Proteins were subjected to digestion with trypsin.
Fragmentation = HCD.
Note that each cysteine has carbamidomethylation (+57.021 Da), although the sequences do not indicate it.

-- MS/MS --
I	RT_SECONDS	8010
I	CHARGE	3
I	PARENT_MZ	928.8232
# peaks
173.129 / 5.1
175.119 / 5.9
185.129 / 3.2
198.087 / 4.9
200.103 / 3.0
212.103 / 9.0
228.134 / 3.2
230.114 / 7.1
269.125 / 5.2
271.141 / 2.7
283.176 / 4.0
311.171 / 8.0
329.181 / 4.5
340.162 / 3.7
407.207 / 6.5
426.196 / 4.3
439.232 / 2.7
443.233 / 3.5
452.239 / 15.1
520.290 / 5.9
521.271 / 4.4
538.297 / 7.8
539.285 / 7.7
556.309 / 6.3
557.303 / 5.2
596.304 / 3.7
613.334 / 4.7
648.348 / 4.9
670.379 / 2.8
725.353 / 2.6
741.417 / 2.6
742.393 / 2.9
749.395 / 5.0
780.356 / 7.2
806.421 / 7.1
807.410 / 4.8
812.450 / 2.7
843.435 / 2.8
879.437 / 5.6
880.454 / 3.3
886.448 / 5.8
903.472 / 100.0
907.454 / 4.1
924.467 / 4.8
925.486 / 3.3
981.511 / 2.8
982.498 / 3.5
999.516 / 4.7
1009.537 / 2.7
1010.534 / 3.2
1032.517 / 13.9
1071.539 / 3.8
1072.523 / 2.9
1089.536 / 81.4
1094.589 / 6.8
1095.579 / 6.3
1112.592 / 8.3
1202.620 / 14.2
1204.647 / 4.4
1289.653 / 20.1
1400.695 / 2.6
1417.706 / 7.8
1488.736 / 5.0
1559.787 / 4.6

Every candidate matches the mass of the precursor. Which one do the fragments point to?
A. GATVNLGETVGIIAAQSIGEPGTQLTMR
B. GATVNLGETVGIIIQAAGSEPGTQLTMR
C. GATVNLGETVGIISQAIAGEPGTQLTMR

Candidate A.

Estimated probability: 0.99
What each peak is: 175.119 [y1] | 185.129 [int IA] | 200.103 [int AQ] | 212.103 [b3-H2O] | 228.134 [int NL] | 230.114 [b3] | 271.141 [int AAQ] | 311.171 [b4-H2O] | 329.181 [b4] | 407.207 [y3] | 426.196 [b5-NH3] | 452.239 [y8 2+] | 520.290 [y4] | 538.297 [b6-H2O] | 539.285 [b6-NH3] | 556.309 [b6] | 596.304 [b7-NH3] | 613.334 [b7] | 648.348 [y5] | 725.353 [b8-NH3] | 749.395 [y6] | 806.421 [y7] | 886.448 [y8-NH3] | 903.472 [y8] | 981.511 [b11-H2O] | 999.516 [b11] | 1032.517 [y9] | 1071.539 [y10-H2O] | 1089.536 [y10] | 1094.589 [b12-H2O] | 1095.579 [b12-NH3] | 1112.592 [b12] | 1202.620 [y11] | 1289.653 [y12] | 1400.695 [y13-NH3] | 1417.706 [y13] | 1488.736 [y14] | 1559.787 [y15]